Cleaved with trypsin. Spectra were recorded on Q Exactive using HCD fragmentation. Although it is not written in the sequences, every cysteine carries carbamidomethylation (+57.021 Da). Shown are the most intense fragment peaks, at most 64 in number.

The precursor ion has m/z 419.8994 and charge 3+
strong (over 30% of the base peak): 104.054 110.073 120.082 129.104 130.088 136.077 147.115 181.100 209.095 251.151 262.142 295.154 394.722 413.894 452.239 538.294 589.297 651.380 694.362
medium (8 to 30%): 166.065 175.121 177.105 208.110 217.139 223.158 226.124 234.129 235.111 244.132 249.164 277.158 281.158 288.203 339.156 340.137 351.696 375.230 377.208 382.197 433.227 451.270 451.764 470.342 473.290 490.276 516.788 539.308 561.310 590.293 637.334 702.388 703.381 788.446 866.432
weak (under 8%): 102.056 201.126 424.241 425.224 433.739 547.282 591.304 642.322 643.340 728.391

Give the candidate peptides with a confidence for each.
#1 QPMIHIYLDK | 0.99

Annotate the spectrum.
H immonium at 110.073, y6²⁺ at 394.722, y1 at 147.115, y1-NH3 at 130.088, b2-NH3 at 209.095, y1-H2O at 129.104, b5-H2O at 589.297, Y immonium at 136.077, y4 at 538.294, y2 at 262.142, y5 at 651.380, b5-H2O²⁺ at 295.154, b4-H2O at 452.239, precursor-H2O³⁺ at 413.894, M immonium at 104.054, internal IH at 251.151, y6 at 788.446, y3 at 375.230, b5-NH3 at 590.293, b3-NH3 at 340.137, y7²⁺ at 451.270, internal IY at 277.158, b2 at 226.124, y8²⁺ at 516.788, internal MIH at 382.197, internal IY-CO at 249.164, b7-H2O²⁺ at 433.227, b6-H2O²⁺ at 351.696, b2-H2O at 208.110, b3-H2O at 339.156, internal IH-CO at 223.158, b7-NH3 at 866.432, b6-H2O at 702.388, y2-H2O at 244.132, b9-H2O²⁺ at 547.282

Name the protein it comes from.
RNA-binding protein EWS (EWSR1, Q01844), residues 395 to 404.